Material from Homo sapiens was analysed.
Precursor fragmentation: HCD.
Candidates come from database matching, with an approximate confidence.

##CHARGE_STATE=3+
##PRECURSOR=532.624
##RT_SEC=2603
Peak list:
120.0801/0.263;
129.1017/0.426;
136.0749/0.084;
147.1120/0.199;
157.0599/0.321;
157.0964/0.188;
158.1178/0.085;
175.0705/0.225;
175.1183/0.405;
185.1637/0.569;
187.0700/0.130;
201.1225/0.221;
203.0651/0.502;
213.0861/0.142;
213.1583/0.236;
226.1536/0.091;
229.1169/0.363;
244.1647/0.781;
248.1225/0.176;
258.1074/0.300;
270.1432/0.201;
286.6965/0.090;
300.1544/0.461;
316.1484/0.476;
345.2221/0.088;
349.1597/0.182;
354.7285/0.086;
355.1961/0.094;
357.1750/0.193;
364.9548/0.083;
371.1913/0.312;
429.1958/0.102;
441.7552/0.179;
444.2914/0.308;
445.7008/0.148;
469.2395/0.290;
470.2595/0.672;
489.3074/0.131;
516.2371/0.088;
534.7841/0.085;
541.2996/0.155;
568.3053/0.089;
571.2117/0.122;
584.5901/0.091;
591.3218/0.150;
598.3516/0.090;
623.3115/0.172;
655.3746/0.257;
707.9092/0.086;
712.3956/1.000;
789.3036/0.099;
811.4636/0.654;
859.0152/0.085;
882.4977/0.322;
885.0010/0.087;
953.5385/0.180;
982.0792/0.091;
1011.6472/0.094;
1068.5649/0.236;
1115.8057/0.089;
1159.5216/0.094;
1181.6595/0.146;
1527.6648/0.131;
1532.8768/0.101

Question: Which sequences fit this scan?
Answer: SDLVLDAAVGGKPEPK
Probability correct: 0.99
Runners-up: none close

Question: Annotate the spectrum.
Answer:
y1-H2O: 129.1017
y1: 147.1120
int. VG: 157.0964
a2: 175.0705
int. LV-CO: 185.1637
int. DA: 187.0700
int. DL-CO: 201.1225
b2: 203.0651
int. LV: 213.1583
y2-H2O: 226.1536
int. DL: 229.1169
y2: 244.1647
int. DAA: 258.1074
int. LDA: 300.1544
b3: 316.1484
y3-H2O: 355.1961
int. DAAV: 357.1750
int. LDAA: 371.1913
y9²⁺: 441.7552
y4: 470.2595
y11²⁺: 534.7841
y12²⁺: 591.3218
y5: 598.3516
y6: 655.3746
y7: 712.3956
y8: 811.4636
y9: 882.4977
y10: 953.5385
y11: 1068.5649

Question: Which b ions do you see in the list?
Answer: b2 and b3.

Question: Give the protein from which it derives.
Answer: Titin (TTN, Q8WZ42), residues 29990 to 30005.

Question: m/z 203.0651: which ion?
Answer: That's b2 at m/z 203.0651, in other words the first 2 residues (SD), charge 1+.